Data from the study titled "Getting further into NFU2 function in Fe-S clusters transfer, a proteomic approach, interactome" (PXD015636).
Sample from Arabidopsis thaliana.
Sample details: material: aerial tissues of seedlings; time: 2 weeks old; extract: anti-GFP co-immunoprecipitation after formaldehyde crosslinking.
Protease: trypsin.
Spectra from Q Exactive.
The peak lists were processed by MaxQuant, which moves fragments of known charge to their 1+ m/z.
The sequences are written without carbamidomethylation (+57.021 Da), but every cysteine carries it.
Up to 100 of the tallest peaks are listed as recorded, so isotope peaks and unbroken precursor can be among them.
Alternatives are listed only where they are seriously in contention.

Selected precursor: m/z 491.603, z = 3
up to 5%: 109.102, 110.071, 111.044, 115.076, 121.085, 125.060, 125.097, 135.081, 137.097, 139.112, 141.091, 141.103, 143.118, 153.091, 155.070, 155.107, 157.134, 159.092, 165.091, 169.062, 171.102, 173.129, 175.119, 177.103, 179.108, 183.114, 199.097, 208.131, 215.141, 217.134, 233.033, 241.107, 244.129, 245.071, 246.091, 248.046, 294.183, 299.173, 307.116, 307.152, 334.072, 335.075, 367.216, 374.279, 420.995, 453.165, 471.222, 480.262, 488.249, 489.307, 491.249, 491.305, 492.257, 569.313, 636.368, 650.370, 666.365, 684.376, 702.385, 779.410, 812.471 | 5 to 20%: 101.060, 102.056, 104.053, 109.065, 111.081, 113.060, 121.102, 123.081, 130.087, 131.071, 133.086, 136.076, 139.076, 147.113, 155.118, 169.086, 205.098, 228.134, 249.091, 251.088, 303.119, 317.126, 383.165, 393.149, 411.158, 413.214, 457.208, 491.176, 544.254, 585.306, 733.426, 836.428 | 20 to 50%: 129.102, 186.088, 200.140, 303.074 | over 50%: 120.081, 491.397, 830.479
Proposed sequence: NIANMVPPFDKVK (confidence 99%)
Modified residues: none | Bond coverage: 10 of 12 | Measured neutral mass: 1471.787 Da | Order not shown by the fragments: N1-I2, K11-V12
Marked peaks: imm. M at 104.05; imm. F at 120.08; imm. F 13C at 121.09; y1-H2O at 129.10; y1-NH3 at 130.09; y1 at 147.11; a2 at 200.14; b2 at 228.13; internal VPP at 294.18; b3 at 299.17; internal ANM at 317.13; y6^2 at 367.22; y3 at 374.28; b4 at 413.21; internal PPFD at 457.21; internal PFDK at 488.25; y4 at 489.31; b5 at 544.25; internal PPFDK at 585.31; y5 at 636.37; internal PPFDKV at 684.38; y6 at 733.43; y7-H2O at 812.47; y7 at 830.48